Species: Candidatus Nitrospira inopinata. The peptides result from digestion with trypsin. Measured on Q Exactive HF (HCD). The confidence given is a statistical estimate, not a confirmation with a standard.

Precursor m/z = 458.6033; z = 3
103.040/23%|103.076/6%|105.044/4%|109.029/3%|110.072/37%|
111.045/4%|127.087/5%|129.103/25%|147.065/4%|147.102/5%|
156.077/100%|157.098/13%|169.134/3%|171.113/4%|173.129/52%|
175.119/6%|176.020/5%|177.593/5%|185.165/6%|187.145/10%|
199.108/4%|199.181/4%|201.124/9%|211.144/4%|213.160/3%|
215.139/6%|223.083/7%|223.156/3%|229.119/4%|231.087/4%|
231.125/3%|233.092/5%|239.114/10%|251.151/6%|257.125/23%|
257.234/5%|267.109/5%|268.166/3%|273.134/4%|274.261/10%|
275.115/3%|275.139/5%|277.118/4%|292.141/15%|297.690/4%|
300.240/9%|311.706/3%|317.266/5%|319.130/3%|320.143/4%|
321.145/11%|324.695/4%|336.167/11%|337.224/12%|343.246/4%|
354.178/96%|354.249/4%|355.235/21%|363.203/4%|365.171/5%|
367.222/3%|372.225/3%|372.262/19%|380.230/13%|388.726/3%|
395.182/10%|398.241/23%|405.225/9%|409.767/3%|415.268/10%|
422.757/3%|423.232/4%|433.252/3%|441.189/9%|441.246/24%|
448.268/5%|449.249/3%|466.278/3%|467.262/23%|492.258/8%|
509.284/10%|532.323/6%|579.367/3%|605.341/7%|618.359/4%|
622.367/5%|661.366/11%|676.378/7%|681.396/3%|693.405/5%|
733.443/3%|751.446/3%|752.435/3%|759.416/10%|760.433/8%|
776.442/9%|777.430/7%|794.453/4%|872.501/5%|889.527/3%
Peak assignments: y1 156.077 | y2 257.125 | y3 354.178 | y3 2+ 177.593 | y4 467.262 | y6 681.396 | y7 752.435 | b2 201.124 | b3 372.225 | b4 509.284 | b5 622.367 | b6 693.405 | b7 794.453 | y2-H2O 239.114 | y3-H2O 336.167 | y4-H2O 449.249 | b4-NH3 492.258 | b5-NH3 605.341 | b6-NH3 676.378 | b7-H2O 776.442 | b7-NH3 777.430 | b7-H2O 2+ 388.726 | b8-H2O 889.527 | a2 173.129 | int PT-CO 171.113 | int TI-CO 187.145 | int PT 199.108 | int IP 211.144 | int TI 215.139 | int HL-CO 223.156 | int HL 251.151 | immonium H 110.072
Ranking:
#1 SLK(carb)HLATIIPTH (high)
Chemical formula: C62H104N18O17 | Precursor error: +3.9 ppm | Bond coverage: 10 of 11 | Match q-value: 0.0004 | From protein: Uncharacterized protein (NITINOP_1484, A0A0S4KVQ9) | Protein positions: 323-334 | Taxon: Candidatus Nitrospira | Precursor neutral mass: 1372.788 Da | Stretches of unproven order: S1-L2